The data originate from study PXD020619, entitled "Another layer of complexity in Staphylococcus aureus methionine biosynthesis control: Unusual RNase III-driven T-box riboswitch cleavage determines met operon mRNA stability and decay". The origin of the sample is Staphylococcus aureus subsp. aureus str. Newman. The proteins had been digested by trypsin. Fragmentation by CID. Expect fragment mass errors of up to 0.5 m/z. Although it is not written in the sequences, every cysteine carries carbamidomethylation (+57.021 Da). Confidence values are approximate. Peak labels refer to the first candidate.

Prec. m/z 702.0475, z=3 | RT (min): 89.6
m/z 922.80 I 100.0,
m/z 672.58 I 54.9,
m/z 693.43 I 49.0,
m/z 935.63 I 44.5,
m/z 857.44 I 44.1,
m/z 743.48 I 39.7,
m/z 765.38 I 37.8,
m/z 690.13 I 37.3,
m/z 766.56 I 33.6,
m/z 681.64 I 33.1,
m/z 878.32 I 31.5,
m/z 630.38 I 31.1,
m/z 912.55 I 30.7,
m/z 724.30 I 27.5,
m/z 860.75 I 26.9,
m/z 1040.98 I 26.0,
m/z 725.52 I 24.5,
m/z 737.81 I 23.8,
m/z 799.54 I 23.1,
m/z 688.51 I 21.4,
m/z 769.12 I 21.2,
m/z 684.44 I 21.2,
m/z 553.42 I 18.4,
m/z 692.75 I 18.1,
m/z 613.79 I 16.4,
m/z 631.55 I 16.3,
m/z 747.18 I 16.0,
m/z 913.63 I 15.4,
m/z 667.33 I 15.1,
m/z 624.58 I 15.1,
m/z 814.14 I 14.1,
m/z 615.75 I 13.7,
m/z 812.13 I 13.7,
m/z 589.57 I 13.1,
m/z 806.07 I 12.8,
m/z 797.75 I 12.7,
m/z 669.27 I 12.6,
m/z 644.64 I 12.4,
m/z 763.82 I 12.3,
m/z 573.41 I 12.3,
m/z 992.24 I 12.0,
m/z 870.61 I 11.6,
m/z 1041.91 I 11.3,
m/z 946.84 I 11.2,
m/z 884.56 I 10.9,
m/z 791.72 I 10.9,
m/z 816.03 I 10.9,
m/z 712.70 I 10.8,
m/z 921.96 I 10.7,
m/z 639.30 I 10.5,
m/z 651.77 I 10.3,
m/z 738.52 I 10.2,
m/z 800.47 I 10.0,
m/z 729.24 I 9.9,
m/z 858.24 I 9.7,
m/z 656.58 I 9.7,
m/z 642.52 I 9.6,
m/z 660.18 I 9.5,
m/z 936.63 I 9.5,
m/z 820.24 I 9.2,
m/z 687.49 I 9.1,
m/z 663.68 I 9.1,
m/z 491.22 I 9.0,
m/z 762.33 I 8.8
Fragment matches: 573.41 [y_5] | 630.38 [y_6 +G] | 743.48 [y_7 +I] | 613.79 [y_12^2] | 765.38 [b_7] | 878.32 [b_8 +L] | 681.64 [b_13^2] | 860.75 [b_17^2] | 672.58 [b_13-18^2] | 631.55 [y_6 iso1]
Candidate: THTPLSQLPEGSIIGTSSLR(+10) [75%]; alternatively other [25%]
Precursor neutral mass: 2103.121 Da